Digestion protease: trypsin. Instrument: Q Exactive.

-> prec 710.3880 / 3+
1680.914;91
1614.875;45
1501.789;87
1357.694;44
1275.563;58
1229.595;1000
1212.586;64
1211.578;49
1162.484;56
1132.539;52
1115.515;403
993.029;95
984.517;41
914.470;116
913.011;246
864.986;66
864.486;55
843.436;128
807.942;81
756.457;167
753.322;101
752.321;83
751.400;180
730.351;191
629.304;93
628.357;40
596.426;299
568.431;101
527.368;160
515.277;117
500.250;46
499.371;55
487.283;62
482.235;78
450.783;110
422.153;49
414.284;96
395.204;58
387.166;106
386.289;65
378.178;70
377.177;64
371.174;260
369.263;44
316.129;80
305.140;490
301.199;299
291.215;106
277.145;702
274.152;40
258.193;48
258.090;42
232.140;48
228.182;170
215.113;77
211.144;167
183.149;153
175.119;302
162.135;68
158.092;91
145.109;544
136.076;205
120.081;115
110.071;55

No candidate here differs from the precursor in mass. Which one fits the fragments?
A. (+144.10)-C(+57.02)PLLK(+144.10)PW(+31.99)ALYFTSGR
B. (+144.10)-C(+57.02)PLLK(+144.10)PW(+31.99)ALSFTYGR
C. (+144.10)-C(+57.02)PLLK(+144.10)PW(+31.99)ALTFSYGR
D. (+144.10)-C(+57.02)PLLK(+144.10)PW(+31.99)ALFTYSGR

Select C ((+144.10)-C(+57.02)PLLK(+144.10)PW(+31.99)ALTFSYGR). b and y ion matches: 17 for A, 18 for B, 20 for C and 18 for D.

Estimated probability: 90%
Assignments:
  120.081 imm F
  136.076 imm Y
  145.109 whole tag
  158.092 y1-NH3+
  175.119 y1+
  183.149 int(PL-CO)
  211.144 int(PL)
  215.113 y2-NH3+
  232.140 y2+
  277.145 a1+
  305.140 b1+
  316.129 int(PW(+31.99))
  378.178 y3-NH3+
  386.289 int(LK(+144.10))
  387.166 int(PW(+31.99)A)
  395.204 y3+
  450.783 b5++
  482.235 y4+
  487.283 a3+
  499.371 int(LLK(+144.10))
  500.250 int(PW(+31.99)AL)
  515.277 b3+
  596.426 int(PLLK(+144.10))
  628.357 b4+
  629.304 y5+
  730.351 y6+
  751.400 y11++
  807.942 y12++
  843.436 y7+
  864.486 y13++
  864.986 y13++ isotope
  913.011 y14++
  914.470 y8+
  1115.515 y9-NH3+
  1132.539 y9+
  1211.578 y10-H2O+
  1212.586 y10-H2O+ isotope
  1229.595 y10+
  1501.789 y11+
  1614.875 y12+